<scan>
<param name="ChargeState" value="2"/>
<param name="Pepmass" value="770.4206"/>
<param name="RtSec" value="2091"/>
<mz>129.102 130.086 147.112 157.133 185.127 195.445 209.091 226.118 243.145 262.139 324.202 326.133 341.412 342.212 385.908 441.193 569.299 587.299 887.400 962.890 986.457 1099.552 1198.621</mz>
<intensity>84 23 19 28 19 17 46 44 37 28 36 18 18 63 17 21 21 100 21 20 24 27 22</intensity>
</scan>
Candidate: NKVVLVNGEPLDDK (prob. 99%)
Theoretical neutral mass: 1538.8304 Da
Error: -2.4 ppm
Explained intensity: 76%
Bond coverage: 8 of 13
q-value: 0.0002
Protein: Signal peptidase I (lepB, A0A0K2GFH6)
Protein positions: 154-167
Measured neutral mass: 1538.827 Da
Order not fixed by the main ion series: N1-K2, N7-E9, P10-D12
Peak labels:
y1-H2O+ 129.102
y1-NH3+ 130.086
y1+ 147.112
b2-NH3+ 226.118
b2+ 243.145
y2+ 262.139
b3-H2O+ 324.202
b3+ 342.212
internal PLDD 441.193
y5-H2O+ 569.299
y5+ 587.299
y8+ 887.400
y9+ 986.457
y10+ 1099.552
y11+ 1198.621

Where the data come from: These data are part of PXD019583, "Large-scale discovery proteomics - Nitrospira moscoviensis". The sample was taken from Nitrospira moscoviensis. Conditions of this sample: run type: fraction series; strain: M-1; genome: NZ_CP011801.1; material: cells; medium: NOB mineral salts medium with nitrite; setting: membrane bioreactor, steady state; extract: soluble protein fraction, high pH reversed-phase fractionated; fraction: high pH fraction 2. Protease: trypsin. The measurements were made on Q Exactive.